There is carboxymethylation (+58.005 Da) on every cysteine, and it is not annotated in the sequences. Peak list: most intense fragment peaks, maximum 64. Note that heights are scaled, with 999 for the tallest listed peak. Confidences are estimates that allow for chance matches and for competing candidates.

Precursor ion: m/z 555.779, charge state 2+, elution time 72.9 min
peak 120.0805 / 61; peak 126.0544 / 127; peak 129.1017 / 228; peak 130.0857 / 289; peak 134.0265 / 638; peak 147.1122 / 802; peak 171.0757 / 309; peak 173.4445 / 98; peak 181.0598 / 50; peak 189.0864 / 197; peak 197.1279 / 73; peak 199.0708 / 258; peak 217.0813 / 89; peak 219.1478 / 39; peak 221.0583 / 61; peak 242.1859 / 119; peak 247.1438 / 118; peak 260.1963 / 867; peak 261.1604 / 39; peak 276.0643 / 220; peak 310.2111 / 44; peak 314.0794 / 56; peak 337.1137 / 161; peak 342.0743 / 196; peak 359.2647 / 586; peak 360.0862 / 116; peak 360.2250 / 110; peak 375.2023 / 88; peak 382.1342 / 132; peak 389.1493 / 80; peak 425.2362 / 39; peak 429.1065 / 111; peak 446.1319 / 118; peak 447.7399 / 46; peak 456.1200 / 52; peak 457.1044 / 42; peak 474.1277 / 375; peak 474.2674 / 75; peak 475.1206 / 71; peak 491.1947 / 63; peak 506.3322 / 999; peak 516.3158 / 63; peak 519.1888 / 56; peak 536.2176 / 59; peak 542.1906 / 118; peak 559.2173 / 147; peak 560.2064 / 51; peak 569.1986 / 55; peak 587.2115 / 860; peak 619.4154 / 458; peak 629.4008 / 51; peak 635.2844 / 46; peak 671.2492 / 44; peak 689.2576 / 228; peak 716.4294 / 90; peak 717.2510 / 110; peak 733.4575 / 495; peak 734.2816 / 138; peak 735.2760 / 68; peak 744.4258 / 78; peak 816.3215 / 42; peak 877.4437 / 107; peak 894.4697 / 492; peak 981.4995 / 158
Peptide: ESCNLFVLK
How sure: very strong
Bonds covered: 8 of 8
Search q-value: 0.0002
Source protein: 72 kDa type IV collagenase (MMP2, P08253)
Residues the ladder does not order: none
Assignments:
peak 120.0805 / 61 (imm. F); peak 126.0544 / 127 (unassigned); peak 129.1017 / 228 (y1-H2O); peak 130.0857 / 289 (y1-NH3); peak 134.0265 / 638 (unassigned); peak 147.1122 / 802 (y1); peak 171.0757 / 309 (unassigned); peak 173.4445 / 98 (unassigned); peak 181.0598 / 50 (unassigned); peak 189.0864 / 197 (a2); peak 197.1279 / 73 (unassigned); peak 199.0708 / 258 (b2-H2O); peak 217.0813 / 89 (b2); peak 219.1478 / 39 (internal-FV-CO); peak 221.0583 / 61 (unassigned); peak 242.1859 / 119 (y2-H2O); peak 247.1438 / 118 (internal-FV); peak 260.1963 / 867 (y2); peak 261.1604 / 39 (internal-LF); peak 276.0643 / 220 (internal-CN); peak 310.2111 / 44 (y5 2+); peak 314.0794 / 56 (unassigned); peak 337.1137 / 161 (unassigned); peak 342.0743 / 196 (unassigned); peak 359.2647 / 586 (y3); peak 360.0862 / 116 (b3-H2O); peak 360.2250 / 110 (internal-LFV); peak 375.2023 / 88 (internal-NLF); peak 382.1342 / 132 (unassigned); peak 389.1493 / 80 (internal-CNL); peak 425.2362 / 39 (unassigned); peak 429.1065 / 111 (unassigned); peak 446.1319 / 118 (unassigned); peak 447.7399 / 46 (y7 2+); peak 456.1200 / 52 (unassigned); peak 457.1044 / 42 (unassigned); peak 474.1277 / 375 (b4-H2O); peak 474.2674 / 75 (internal-NLFV); peak 475.1206 / 71 (unassigned); peak 491.1947 / 63 (unassigned); peak 506.3322 / 999 (y4); peak 516.3158 / 63 (unassigned); peak 519.1888 / 56 (unassigned); peak 536.2176 / 59 (internal-CNLF); peak 542.1906 / 118 (unassigned); peak 559.2173 / 147 (unassigned); peak 560.2064 / 51 (unassigned); peak 569.1986 / 55 (unassigned); peak 587.2115 / 860 (b5-H2O); peak 619.4154 / 458 (y5); peak 629.4008 / 51 (unassigned); peak 635.2844 / 46 (unassigned); peak 671.2492 / 44 (unassigned); peak 689.2576 / 228 (unassigned); peak 716.4294 / 90 (y6-NH3); peak 717.2510 / 110 (unassigned); peak 733.4575 / 495 (y6); peak 734.2816 / 138 (b6-H2O); peak 735.2760 / 68 (unassigned); peak 744.4258 / 78 (unassigned); peak 816.3215 / 42 (unassigned); peak 877.4437 / 107 (y7-NH3); peak 894.4697 / 492 (y7); peak 981.4995 / 158 (y8)

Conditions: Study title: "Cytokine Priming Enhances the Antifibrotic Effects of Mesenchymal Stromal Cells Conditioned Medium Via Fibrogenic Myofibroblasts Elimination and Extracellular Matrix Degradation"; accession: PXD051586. The sample is from Homo sapiens. Cleaved with trypsin. Measured on Orbitrap Fusion.